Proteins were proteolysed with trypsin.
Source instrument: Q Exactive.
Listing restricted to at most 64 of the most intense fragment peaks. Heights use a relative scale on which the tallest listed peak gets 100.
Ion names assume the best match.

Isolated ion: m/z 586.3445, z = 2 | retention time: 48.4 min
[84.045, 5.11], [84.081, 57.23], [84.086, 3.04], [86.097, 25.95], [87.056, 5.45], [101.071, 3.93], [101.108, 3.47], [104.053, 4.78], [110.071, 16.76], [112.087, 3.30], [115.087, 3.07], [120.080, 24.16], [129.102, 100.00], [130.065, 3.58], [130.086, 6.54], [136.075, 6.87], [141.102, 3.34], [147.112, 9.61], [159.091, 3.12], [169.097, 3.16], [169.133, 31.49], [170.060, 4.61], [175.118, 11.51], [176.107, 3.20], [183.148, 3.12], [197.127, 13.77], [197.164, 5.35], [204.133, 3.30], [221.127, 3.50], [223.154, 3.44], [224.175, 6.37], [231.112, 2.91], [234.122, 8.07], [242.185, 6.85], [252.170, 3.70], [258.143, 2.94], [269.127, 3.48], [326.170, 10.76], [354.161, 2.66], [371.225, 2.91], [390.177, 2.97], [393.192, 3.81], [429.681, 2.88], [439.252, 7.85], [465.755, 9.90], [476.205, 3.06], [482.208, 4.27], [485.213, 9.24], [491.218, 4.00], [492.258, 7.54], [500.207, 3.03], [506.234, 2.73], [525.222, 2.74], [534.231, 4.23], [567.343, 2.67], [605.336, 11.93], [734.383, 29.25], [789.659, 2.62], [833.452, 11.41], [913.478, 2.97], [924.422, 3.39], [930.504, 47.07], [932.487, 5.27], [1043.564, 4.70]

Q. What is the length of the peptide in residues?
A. Peptide length = 10 residues.

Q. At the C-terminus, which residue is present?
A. It is arginine (R).

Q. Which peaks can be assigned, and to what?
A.
mz,ion
84.045,immonium E-H2O
84.081,immonium K-NH3
86.097,immonium L/I
101.108,a1
104.053,immonium M
112.087,immonium R-NH3
175.118,y1
224.175,b2-H2O
242.185,b2
326.170,internal-PVE
393.192,y3
439.252,internal-LPVE
465.755,y8++
492.258,y4
567.343,b5
605.336,y5
734.383,y6
833.452,y7
913.478,y8-NH3
930.504,y8

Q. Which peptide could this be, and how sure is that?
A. KLPVELVSMR
Conf.: 99%
Close rivals: none close

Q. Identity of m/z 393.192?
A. The identity of the m/z 393.192 peak is y3: the last 3 residues (SMR), charge 1+.